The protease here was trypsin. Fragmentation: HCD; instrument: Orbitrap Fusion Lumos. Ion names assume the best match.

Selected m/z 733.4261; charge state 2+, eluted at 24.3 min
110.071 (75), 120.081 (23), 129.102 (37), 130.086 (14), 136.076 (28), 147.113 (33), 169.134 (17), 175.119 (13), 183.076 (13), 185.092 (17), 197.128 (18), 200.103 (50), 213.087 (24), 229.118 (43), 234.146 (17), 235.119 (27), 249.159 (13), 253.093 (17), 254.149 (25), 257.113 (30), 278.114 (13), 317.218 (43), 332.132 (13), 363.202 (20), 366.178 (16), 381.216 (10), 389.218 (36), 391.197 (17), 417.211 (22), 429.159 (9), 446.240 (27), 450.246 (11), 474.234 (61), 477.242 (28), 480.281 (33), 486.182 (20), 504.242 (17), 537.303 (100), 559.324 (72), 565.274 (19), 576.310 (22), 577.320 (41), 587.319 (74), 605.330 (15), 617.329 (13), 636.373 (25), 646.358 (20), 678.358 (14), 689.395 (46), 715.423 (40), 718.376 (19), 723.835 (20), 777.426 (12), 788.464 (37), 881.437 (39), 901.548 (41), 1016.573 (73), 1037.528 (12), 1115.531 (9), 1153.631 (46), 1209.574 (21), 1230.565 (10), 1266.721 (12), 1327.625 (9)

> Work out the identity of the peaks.
110.071	Imm-H
175.119	y1
363.202	y3
366.178	internal IHD
477.242	y5
576.310	y6
577.320	y11++
689.395	y7
788.464	y8
901.548	y9
1016.573	y10
1153.631	y11
1266.721	y12

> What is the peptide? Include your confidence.
AKIHDIVLVGGSTR, 99%
Likely also present: HPDASVNFSEFSK, 2+, precursor 732.84. Ions: y1 147.113, y2 234.146, b2 235.119, y3 381.216, y10 1115.531, y11 1230.565, y12 1327.625